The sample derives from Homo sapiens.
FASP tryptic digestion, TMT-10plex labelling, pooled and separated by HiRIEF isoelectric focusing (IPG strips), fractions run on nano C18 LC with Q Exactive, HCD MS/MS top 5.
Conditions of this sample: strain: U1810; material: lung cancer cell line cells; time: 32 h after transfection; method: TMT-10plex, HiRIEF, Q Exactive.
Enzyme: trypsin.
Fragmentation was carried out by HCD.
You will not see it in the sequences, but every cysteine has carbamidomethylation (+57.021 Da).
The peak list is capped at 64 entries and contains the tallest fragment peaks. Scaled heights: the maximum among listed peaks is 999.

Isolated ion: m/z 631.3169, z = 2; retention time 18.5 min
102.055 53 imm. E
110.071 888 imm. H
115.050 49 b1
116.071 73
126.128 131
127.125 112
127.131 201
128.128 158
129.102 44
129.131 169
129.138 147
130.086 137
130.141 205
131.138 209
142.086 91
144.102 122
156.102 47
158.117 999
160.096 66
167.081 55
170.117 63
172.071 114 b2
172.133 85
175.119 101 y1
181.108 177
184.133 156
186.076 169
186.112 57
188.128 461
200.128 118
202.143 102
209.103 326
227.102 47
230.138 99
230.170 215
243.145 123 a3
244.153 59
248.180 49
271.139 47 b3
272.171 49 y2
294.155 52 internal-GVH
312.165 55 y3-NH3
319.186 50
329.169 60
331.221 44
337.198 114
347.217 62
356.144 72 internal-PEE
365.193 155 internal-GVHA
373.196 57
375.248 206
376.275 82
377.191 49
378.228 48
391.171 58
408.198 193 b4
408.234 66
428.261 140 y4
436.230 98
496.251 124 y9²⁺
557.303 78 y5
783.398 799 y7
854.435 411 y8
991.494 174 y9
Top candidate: [Carbamyl]-AGVHAPEEVGPR
P(correct): 99%
Modified residues: carbamylation on the N-terminus | Cleavages seen: 9 of 11 | Protein's organism: Homo sapiens | Measured neutral mass: 1260.619 Da